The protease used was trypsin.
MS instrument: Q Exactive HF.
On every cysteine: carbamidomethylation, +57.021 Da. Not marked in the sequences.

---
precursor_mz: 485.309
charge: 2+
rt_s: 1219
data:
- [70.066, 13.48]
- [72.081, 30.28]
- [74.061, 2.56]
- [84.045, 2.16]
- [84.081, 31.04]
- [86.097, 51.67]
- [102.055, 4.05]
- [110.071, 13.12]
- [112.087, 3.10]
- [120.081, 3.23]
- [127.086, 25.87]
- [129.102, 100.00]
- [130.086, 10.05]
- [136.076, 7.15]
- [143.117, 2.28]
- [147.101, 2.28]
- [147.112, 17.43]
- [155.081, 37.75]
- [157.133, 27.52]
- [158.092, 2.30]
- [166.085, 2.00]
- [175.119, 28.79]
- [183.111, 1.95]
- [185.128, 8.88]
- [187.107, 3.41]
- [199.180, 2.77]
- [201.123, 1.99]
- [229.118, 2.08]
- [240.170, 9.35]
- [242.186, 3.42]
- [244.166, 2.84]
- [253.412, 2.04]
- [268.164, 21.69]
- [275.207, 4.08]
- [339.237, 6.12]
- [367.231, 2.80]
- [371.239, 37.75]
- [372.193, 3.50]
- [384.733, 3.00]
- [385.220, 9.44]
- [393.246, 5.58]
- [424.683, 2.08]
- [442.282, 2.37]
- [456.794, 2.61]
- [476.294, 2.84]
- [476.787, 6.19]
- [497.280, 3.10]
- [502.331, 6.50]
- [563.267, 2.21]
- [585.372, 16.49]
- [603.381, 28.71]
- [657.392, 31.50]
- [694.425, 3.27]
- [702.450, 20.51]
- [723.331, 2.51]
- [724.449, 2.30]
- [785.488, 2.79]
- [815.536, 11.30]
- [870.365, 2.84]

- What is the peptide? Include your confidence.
  GPLVTGGIKK (prob. 99%)

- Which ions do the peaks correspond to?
  y1-H2O (129.102) | L/I immonium (86.097) | b2 (155.081) | K-NH3 immonium (84.081) | V immonium (72.081) | y6 (603.381) | a2 (127.086) | b3 (268.164) | y7 (702.450) | y1 (147.112) | y6-H2O (585.372) | P immonium (70.066) | y8 (815.536) | y1-NH3 (130.086) | a3 (240.170) | y5 (502.331) | precursor-NH3(2+) (476.787) | a4 (339.237) | y2 (275.207) | internal-IK (242.186) | precursor-H2O(2+) (476.294) | b4 (367.231) | y9(2+) (456.794) | T immonium (74.061) | internal-VT (201.123) | internal-VT-H2O (183.111)

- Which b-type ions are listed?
  b2, b3 and b4.

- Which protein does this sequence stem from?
  Translation machinery-associated protein 7 homolog (100114417, A0A7M7LUU0), residues 88 to 97.